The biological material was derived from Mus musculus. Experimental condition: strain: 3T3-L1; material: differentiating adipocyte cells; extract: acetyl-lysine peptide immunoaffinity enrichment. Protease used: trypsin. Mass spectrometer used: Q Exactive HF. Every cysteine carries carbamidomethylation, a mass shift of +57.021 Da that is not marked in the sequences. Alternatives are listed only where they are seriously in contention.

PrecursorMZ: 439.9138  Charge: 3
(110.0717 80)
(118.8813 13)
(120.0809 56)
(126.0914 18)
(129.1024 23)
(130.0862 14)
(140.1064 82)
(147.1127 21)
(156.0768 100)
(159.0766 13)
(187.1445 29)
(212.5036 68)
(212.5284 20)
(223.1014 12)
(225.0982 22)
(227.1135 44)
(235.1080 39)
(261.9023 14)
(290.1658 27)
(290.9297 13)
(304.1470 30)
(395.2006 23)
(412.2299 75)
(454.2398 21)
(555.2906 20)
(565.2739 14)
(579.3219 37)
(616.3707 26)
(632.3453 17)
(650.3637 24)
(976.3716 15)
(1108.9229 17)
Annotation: 156.0768 -> y1, 227.1135 -> y2, 454.2398 -> y5, 555.2906 -> y6, 225.0982 -> b2, 395.2006 -> b4, 579.3219 -> b5, 290.1658 -> b5(2+), 650.3637 -> b6, 632.3453 -> b6-H2O, 159.0766 -> SA internal, 110.0717 -> imm. H
Best match: HSAVK[Propionyl]ALTGGIAH
Reliability: 0.90
Other contenders: -
Chemical formula: C58H96N18O17
Theoretical neutral mass: 1316.7201 Da
Error: -0.4 ppm
Explained intensity: 42%
Protein match: Dihydrolipoyl dehydrogenase, mitochondrial (Dld, O08749)
Species: Mus musculus
Observed mass: 1316.720 Da
Peptide ends: one end was not made by the enzyme